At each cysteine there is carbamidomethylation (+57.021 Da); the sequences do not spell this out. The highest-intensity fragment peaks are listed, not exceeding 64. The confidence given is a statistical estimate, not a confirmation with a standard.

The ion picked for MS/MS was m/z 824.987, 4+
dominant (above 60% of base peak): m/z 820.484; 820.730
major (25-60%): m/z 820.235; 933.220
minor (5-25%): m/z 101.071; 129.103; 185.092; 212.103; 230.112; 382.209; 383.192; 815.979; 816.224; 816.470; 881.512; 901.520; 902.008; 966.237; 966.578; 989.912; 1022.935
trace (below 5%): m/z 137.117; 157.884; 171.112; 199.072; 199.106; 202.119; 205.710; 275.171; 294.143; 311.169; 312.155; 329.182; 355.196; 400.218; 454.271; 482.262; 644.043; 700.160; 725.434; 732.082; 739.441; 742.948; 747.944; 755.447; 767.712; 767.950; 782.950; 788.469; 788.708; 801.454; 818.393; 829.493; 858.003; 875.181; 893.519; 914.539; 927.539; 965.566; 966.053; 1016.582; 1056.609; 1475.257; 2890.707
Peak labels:
- 275.17: y_3 +AGK
- 1016.58: y_10
- 829.49: y_17(2+)
- 858.00: y_18(2+) +G
- 901.52: y_19(2+) +S
- 965.57: y_20(2+) +K
- 644.04: y_20(3+)
- 933.22: y_28(3+)
- 966.24: y_29(3+) +V
- 989.91: y_30(3+) +A
- 1022.94: y_31(3+) +V
- 1056.61: y_32(3+) +T
- 230.11: b_2 +QT
- 329.18: b_3 +V
- 400.22: b_4 +A
- 747.94: b_14(2+)
- 129.10: y_1-H2O
- 212.10: b_2-H2O
- 311.17: b_3-H2O
- 312.16: b_3-NH3
- 382.21: b_4-H2O
- 383.19: b_4-NH3
- 482.26: b_5-NH3
- 739.44: b_14-NH3(2+)
- 782.95: b_15-NH3(2+)
- 101.07: a_1
- 202.12: a_2
- 820.24: p-H2O(4+)
- 820.48: p-NH3(4+)
- 171.11: internal VA
- 820.73: p-NH3(4+)+i
- 966.58: y_29(3+)+i
Top hit: QTVAVGVIKNVEKKSGGAGKVTKSAQKAQKAGK selected as M+1
Probability: 90%
Could also be: none close
Modifications: none; Protein match: Elongation factor 1-alpha 2 (EEF1A2, Q05639); Protein positions: 431-463; Species: Homo sapiens; Order not fixed by the main ion series: G6-K13, G17-K23, S24-K30, A31-K33

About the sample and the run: Source organism: Homo sapiens. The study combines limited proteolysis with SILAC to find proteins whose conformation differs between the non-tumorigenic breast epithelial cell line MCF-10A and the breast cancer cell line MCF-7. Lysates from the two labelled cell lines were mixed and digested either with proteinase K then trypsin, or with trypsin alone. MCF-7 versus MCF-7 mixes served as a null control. Sample details: strain: MCF-7; material: cell lysate; method: SILAC, Q Exactive; silac pair: MCF-7 vs MCF-7 control. The enzyme used for digestion was trypsin. Fragmented by HCD.